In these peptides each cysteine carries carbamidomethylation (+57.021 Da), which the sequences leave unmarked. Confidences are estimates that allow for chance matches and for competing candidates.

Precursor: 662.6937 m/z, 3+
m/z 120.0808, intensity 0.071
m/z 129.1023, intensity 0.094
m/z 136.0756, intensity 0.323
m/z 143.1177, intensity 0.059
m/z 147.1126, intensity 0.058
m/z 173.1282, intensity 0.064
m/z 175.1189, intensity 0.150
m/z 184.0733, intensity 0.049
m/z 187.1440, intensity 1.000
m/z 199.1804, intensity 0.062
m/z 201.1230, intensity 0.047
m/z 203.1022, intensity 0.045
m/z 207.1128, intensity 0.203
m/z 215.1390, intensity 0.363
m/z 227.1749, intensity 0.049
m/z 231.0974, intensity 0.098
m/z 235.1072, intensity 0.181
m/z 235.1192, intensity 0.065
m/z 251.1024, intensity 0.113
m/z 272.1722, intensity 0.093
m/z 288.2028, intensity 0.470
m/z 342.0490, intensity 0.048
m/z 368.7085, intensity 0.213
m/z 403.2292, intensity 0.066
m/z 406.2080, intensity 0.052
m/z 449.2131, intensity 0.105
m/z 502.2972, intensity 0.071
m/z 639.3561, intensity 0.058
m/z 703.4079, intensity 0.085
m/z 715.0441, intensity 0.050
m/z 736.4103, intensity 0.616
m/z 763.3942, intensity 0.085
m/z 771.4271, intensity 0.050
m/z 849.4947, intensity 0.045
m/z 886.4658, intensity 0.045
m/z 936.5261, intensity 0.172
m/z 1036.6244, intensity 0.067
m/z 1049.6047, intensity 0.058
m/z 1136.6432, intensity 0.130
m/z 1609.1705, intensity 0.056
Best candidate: TITEYK(+114.04)SISIPHVDLR
Assignment confidence: high, 99%
Monoisotopic mass: 1985.0582 Da; Explained intensity: 75%; Cleavages seen: 12 of 15; Observed mass: 1985.059 Da
Matched peaks:
m/z 120.0808, intensity 0.071, ion unassigned
m/z 129.1023, intensity 0.094, ion unassigned
m/z 136.0756, intensity 0.323, ion imm. Y
m/z 143.1177, intensity 0.059, ion unassigned
m/z 147.1126, intensity 0.058, ion unassigned
m/z 173.1282, intensity 0.064, ion int SI-CO
m/z 175.1189, intensity 0.150, ion y1
m/z 184.0733, intensity 0.049, ion unassigned
m/z 187.1440, intensity 1.000, ion a2
m/z 199.1804, intensity 0.062, ion unassigned
m/z 201.1230, intensity 0.047, ion int SI
m/z 203.1022, intensity 0.045, ion int TE-CO
m/z 207.1128, intensity 0.203, ion unassigned
m/z 215.1390, intensity 0.363, ion b2
m/z 227.1749, intensity 0.049, ion unassigned
m/z 231.0974, intensity 0.098, ion int TE
m/z 235.1072, intensity 0.181, ion unassigned
m/z 235.1192, intensity 0.065, ion int PH
m/z 251.1024, intensity 0.113, ion unassigned
m/z 272.1722, intensity 0.093, ion unassigned
m/z 288.2028, intensity 0.470, ion y2
m/z 342.0490, intensity 0.048, ion unassigned
m/z 368.7085, intensity 0.213, ion y6²⁺
m/z 403.2292, intensity 0.066, ion y3
m/z 406.2080, intensity 0.052, ion int YK(+114.04)
m/z 449.2131, intensity 0.105, ion int PHVD
m/z 502.2972, intensity 0.071, ion y4
m/z 639.3561, intensity 0.058, ion y5
m/z 703.4079, intensity 0.085, ion unassigned
m/z 715.0441, intensity 0.050, ion unassigned
m/z 736.4103, intensity 0.616, ion y6
m/z 763.3942, intensity 0.085, ion unassigned
m/z 771.4271, intensity 0.050, ion y12²⁺
m/z 849.4947, intensity 0.045, ion y7
m/z 886.4658, intensity 0.045, ion y14²⁺
m/z 936.5261, intensity 0.172, ion y8
m/z 1036.6244, intensity 0.067, ion unassigned
m/z 1049.6047, intensity 0.058, ion y9
m/z 1136.6432, intensity 0.130, ion y10
m/z 1609.1705, intensity 0.056, ion unassigned

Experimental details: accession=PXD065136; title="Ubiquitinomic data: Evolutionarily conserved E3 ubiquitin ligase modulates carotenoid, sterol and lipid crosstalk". Species of origin: Phaffia rhodozyma. Recorded for this sample: strain: CBS 6938; genotype: wild type; material: cells; time: 12 h culture; extract: K-ε-GG ubiquitin remnant peptide enrichment. Protease used: trypsin. Fragmentation by HCD; spectra measured on Q Exactive HF-X.